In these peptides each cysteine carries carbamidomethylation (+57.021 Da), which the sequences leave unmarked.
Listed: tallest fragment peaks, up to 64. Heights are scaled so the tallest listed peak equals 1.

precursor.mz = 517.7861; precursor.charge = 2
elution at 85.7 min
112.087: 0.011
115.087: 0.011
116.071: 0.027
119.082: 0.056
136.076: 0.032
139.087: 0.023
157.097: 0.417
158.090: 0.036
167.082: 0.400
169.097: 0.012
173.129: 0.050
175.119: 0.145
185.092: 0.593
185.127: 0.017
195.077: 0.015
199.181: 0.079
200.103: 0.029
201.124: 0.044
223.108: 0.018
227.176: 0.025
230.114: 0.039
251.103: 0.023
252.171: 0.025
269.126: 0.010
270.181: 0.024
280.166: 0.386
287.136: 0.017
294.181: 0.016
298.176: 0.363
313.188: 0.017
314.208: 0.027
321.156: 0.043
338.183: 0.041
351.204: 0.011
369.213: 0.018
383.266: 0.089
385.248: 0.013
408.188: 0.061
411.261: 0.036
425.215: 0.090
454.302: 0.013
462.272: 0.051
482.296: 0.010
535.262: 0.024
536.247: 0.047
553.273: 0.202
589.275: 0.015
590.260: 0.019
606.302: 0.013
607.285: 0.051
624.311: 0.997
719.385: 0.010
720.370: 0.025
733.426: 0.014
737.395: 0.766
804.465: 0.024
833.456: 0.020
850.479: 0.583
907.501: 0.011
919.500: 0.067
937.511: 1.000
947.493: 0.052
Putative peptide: PSLIAQSYR
Confidence: 99%
Other possibilities: none found
Modifications: none
Calculated monoisotopic mass: 1033.5556 Da
Matched intensity: 94%
Backbone bonds with an ion: 8 of 8
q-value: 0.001
Observed mass: 1033.558 Da
Peptide ends: one end was not made by the enzyme
Labelled peaks: [(937.511, "y8"), (624.311, "y5"), (737.395, "y6"), (185.092, "b2"), (850.479, "y7"), (157.097, "a2"), (167.082, "b2-18"), (280.166, "b3-18"), (298.176, "b3"), (553.273, "y4"), (175.119, "y1"), (425.215, "y3"), (383.266, "a4"), (199.181, "int. LI-28"), (919.500, "y8-18"), (408.188, "y3-17"), (607.285, "y5-17"), (173.129, "int. SL-28"), (536.247, "y4-17"), (201.124, "int. SL"), (321.156, "y2-17"), (338.183, "y2"), (158.090, "y1-17"), (411.261, "b4"), (136.076, "imm(Y)"), (200.103, "int. AQ"), (314.208, "int. SLI"), (720.370, "y6-17"), (227.176, "int. LI"), (270.181, "a3"), (535.262, "y4-18"), (251.103, "int. SY"), (833.456, "y7-17"), (223.108, "int. SY-28"), (287.136, "int. AQS"), (313.188, "int. IAQ"), (185.127, "int. IA"), (385.248, "int. SLIA"), (454.302, "a5"), (606.302, "y5-18"), (112.087, "imm(R-17)"), (269.126, "int. AQS-18"), (719.385, "y6-18"), (482.296, "b5")]

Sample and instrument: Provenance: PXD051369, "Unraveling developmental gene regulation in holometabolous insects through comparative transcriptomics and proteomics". Species: Bombyx mori. Conditions of this sample: material: whole animal; time: egg, freshly laid (white); stage: egg. The peptides come from proteins digested with trypsin. Which instrument and fragmentation? Orbitrap Exploris 480 and HCD.